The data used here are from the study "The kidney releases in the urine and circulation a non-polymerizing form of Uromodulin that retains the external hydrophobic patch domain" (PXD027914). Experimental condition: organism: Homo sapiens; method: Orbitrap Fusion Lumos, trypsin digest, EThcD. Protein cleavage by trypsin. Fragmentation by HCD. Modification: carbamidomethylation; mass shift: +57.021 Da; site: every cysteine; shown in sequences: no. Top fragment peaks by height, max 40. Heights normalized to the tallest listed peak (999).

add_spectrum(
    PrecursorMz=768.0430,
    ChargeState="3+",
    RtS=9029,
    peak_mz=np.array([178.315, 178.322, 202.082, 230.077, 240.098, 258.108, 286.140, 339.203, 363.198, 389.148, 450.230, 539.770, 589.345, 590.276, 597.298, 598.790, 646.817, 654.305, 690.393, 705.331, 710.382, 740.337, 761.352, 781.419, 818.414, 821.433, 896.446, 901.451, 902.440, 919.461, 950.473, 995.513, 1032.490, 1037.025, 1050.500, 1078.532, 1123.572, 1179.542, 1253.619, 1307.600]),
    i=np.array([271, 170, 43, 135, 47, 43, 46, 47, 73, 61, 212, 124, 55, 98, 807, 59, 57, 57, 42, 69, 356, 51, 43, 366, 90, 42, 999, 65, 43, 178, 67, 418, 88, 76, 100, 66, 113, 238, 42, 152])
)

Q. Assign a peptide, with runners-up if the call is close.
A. DNPIQHLTMEQVDAIFSSTR, probability 99%

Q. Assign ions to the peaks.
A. 202.082: a(2); 230.077: b(2); 240.098: int EQ-H2O; 258.108: int EQ; 286.140: int VDA; 339.203: int PIQ; 363.198: y(3); 389.148: int MEQ; 450.230: y(4); 589.345: int PIQHL; 590.276: b(10)²⁺; 597.298: y(5); 654.305: b(11)²⁺; 690.393: int PIQHLT; 705.331: b(6); 710.382: y(6); 761.352: b(13)²⁺; 781.419: y(7); 818.414: b(7); 896.446: y(8); 901.451: b(8)-H2O; 902.440: b(8)-NH3; 919.461: b(8); 995.513: y(9); 1032.490: b(9)-H2O; 1037.025: y(18)²⁺; 1050.500: b(9); 1123.572: y(10); 1179.542: b(10); 1307.600: b(11)

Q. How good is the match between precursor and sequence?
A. Since the calculated m/z is 768.0426, the error works out to +0.5 ppm.

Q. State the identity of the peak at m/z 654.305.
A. Peak at m/z 654.305, assigned b(11)²⁺: the first 11 residues (DNPIQHLTMEQ), charge 2+.

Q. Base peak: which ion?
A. m/z 896.446 is due to y(8), that is, the last 8 residues (DAIFSSTR), charge 1+.